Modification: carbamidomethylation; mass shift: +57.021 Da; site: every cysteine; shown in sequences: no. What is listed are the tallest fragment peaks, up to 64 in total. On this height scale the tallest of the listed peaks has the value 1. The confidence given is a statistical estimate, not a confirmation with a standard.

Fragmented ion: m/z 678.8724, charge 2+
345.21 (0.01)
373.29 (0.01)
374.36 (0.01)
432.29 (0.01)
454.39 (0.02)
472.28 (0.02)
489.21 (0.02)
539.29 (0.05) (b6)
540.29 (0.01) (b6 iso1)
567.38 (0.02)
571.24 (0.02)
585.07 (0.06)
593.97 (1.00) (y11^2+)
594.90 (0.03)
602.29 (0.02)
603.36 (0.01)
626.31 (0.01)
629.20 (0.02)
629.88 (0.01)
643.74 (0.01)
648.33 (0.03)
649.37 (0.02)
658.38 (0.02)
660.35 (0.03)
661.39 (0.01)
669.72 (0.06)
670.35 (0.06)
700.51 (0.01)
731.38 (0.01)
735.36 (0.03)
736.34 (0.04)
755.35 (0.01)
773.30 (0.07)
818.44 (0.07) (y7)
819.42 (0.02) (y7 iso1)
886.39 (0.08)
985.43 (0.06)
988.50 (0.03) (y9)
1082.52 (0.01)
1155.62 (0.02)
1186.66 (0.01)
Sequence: VAPTGISEDIVQK
Probability: 99%
Chemical formula: C59H101N15O21 | Theoretical neutral mass: 1355.7296 Da | Error: +0.4 ppm | Intensity explained: 57% | Bonds covered: 3 of 12 | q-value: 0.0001 | Order not fixed by the main ion series: V1-A2, P3-T4, G5-I6, S7-K13

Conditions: The sample material stems from Magallana gigas. The enzyme used for digestion was trypsin. The experiment used CID for fragmentation. Fragment masses are of low resolution, good to about 0.5 m/z.